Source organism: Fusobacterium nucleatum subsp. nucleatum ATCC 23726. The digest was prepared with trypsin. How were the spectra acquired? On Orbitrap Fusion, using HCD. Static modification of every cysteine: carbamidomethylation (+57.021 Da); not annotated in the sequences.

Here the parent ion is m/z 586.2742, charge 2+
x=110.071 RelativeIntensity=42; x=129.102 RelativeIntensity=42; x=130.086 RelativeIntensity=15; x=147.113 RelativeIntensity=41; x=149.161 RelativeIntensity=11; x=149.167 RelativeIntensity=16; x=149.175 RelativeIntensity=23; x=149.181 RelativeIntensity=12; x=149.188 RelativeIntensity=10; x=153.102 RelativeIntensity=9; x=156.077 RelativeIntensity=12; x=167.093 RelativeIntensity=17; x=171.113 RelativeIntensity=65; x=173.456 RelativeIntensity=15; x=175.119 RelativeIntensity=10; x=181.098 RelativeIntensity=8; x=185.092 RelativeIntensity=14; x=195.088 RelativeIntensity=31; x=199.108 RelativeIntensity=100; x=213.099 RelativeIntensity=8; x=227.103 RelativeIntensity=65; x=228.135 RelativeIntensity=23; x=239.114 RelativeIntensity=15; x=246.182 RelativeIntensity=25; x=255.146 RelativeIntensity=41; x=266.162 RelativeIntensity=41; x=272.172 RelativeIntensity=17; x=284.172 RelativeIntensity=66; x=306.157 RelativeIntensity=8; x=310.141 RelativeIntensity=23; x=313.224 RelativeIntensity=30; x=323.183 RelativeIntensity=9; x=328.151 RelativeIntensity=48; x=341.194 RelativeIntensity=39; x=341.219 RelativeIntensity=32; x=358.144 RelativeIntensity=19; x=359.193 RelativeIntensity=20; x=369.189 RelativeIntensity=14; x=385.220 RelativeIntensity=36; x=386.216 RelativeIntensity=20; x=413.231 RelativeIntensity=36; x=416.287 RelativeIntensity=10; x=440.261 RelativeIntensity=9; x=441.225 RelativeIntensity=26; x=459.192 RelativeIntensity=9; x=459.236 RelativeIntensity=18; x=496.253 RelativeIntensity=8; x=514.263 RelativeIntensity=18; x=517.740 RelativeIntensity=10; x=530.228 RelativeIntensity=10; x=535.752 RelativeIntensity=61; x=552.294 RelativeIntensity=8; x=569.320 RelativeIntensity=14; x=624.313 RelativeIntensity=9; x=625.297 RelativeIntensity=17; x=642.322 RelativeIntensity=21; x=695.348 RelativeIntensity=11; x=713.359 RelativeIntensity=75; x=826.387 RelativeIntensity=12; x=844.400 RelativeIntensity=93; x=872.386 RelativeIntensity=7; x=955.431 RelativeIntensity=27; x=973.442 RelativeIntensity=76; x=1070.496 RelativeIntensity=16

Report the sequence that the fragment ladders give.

Taking the precursor at m/z 586.2742 with its charge of 2+, we get a neutral mass of 1170.534 Da.

y ions, from the C-terminus, starting at water plus a proton (19.018):
y1 147.113: +128.095 = K
y2 284.172: +137.059 = H
y3 385.220: +101.048 = T
y4 514.263: +129.043 = E
y5 642.322: +128.059 = Q
y6 713.359: +71.037 = A
y7 844.400: +131.041 = M
y8 973.442: +129.042 = E
y9 1070.496: +97.054 = P
Step from the final y ion to the whole peptide (MH+): 101.05 = T

From a start of one proton (1.007), the b ions read from the N-terminal end:
b2 199.108: +198.101 = possibly P + T
b3 328.151: +129.043 = E
b4 459.192: +131.041 = M
b5 530.228: +71.036 = A

Sequence matched: TPEMAQETHK (theoretical mass 1170.534 Da).

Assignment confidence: 0.99
Fragment matches:
immonium H	110.071
y1-H2O+	129.102
y1-NH3+	130.086
y1+	147.113
a2+	171.113
b2-H2O+	181.098
b2+	199.108
int. PE	227.103
int. TH	239.114
y2-H2O+	266.162
y2+	284.172
b3-H2O+	310.141
b3+	328.151
int. PEM	358.144
y3+	385.220
b4+	459.192
y4-H2O+	496.253
y4+	514.263
b5+	530.228
y9++	535.752
y5-H2O+	624.313
y5-NH3+	625.297
y5+	642.322
y6-H2O+	695.348
y6+	713.359
y7-H2O+	826.387
y7+	844.400
y8-H2O+	955.431
y8+	973.442
y9+	1070.496